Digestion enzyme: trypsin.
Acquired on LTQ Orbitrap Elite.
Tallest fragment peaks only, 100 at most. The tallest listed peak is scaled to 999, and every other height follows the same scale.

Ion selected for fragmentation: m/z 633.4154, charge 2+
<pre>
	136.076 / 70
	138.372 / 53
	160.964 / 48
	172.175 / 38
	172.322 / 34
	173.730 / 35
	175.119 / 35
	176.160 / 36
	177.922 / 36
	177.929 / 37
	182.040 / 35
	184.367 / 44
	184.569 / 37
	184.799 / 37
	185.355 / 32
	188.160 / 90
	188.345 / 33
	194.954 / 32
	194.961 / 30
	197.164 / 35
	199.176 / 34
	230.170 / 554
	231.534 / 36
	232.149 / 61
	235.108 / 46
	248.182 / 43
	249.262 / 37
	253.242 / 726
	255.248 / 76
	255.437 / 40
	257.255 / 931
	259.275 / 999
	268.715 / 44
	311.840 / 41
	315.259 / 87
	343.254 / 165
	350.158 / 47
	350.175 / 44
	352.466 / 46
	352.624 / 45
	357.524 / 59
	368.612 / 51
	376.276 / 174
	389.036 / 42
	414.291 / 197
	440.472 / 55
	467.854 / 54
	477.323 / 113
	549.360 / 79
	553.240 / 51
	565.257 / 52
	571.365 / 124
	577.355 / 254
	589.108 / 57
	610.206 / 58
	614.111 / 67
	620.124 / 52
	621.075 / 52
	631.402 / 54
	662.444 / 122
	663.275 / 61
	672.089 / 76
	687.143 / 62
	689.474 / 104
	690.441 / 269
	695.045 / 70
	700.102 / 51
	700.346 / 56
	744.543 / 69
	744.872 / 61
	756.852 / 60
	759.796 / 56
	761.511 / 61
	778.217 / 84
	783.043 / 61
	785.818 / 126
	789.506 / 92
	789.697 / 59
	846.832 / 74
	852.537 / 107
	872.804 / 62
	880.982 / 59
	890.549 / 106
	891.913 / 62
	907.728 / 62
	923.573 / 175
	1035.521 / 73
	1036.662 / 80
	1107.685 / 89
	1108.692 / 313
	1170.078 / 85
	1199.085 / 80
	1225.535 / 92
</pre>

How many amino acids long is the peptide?
Residues: 7.

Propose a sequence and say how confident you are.
#1 (tmt)-LAYLVTK(tmt) (0.98)

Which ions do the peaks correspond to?
m/z 136.076: immonium Y
m/z 230.170: tag ion
m/z 315.259: a1
m/z 343.254: b1
m/z 376.276: y1
m/z 414.291: b2
m/z 477.323: y2
m/z 549.360: a3
m/z 577.355: b3
m/z 662.444: a4
m/z 689.474: y4
m/z 690.441: b4
m/z 761.511: a5
m/z 789.506: b5
m/z 852.537: y5
m/z 890.549: b6
m/z 923.573: y6

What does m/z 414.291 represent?
m/z 414.291 is identified as b2, representing the first 2 residues (LA), charge 1+.

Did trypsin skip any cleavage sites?
None were missed.

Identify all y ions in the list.
y1, y2, y4, y5 and y6.